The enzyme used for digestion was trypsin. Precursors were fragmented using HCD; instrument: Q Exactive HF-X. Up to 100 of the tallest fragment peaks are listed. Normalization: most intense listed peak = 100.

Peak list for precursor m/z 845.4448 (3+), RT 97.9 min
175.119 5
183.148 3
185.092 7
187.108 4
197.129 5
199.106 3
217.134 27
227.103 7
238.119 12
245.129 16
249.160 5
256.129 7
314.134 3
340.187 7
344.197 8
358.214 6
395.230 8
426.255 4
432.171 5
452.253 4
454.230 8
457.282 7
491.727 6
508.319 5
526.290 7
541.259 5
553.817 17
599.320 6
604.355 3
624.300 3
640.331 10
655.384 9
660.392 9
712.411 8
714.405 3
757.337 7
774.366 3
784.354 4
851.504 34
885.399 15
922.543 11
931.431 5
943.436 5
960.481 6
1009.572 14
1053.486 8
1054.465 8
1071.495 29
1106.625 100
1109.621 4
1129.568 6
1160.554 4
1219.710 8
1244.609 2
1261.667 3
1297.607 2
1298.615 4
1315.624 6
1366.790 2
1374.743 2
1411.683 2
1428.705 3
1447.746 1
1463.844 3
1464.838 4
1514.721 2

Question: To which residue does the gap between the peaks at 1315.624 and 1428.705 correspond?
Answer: Gap 113.081: leucine or isoleucine (L/I), residue mass 113.084.

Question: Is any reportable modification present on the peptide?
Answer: Negative.

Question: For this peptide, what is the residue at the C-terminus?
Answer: Lysine, K.

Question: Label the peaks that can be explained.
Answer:
395.230	y3
508.319	y4
655.384	y5
851.504	y7
426.255	y7++
922.543	y8
1009.572	y9
1106.625	y10
553.817	y10++
1219.710	y11
1366.790	y12
1463.844	y13
187.108	b2
526.290	b5
640.331	b6
943.436	b9
1071.495	b10
1315.624	b12
1428.705	b13
1053.486	b10-H2O
1054.465	b10-NH3
1297.607	b12-H2O
1411.683	b13-NH3
185.092	int(SP)
197.129	int(PV)
199.106	int(PE-CO)
217.134	int(PF-CO)
227.103	int(PE)
238.119	int(PSA-H2O)
245.129	int(PF)
256.129	int(PSA)
314.134	int(SPE)
340.187	int(PEL)
344.197	int(PVF)
358.214	int(PFL)
432.171	int(STDQ)
452.253	int(PSAPV)
454.230	int(PELN)
457.282	int(PVFI)
541.259	int(PELNS)
599.320	int(PSAPVF)
604.355	int(PVFIF)
1298.615	b12-H2O isotope
1464.838	y13 isotope

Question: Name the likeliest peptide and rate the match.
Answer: VSPELNSTDQPFLPSAPVFIFTK
Confidence: near certain
Not ruled out: none in contention

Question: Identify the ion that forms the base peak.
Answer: Identity of m/z 1106.625: y10 - the last 10 residues (PSAPVFIFTK), charge 1+.

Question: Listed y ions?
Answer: y3, y4, y5, y7, y8, y9, y10, y11, y12 and y13.

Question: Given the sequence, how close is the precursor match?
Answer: With a calculated m/z of 845.4441, the error comes to +0.8 ppm.